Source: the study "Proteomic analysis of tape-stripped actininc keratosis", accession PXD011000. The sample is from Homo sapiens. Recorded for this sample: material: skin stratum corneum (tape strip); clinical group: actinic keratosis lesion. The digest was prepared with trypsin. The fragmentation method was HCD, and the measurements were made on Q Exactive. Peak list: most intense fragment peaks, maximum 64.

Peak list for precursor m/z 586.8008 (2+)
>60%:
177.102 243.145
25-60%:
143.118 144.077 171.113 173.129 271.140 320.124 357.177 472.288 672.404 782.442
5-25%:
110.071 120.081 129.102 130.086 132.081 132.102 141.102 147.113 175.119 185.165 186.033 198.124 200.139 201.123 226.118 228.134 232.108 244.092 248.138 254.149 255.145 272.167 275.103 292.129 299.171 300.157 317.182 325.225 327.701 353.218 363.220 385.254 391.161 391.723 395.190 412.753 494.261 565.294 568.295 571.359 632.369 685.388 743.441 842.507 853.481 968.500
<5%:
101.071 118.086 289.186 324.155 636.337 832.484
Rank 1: [Carbamidomethyl]-FDAPPEAVAAK
How sure: 80%
Other candidates: other, 20%
Assigned peaks: 120.081 (immonium F), 129.102 (y1-H2O+), 130.086 (y1-NH3+), 147.113 (y1+), 177.102 (a1+), 200.139 (y2-H2O+), 201.123 (y2-NH3+), 289.186 (y3+), 292.129 (a2+), 300.157 (EAV internal), 320.124 (b2+), 324.155 (PPE internal), 391.161 (b3+), 391.723 (y8++), 395.190 (APPE internal), 494.261 (PPEAV internal), 565.294 (PPEAVA internal), 685.388 (y7+), 782.442 (y8+), 853.481 (y9+), 968.500 (y10+)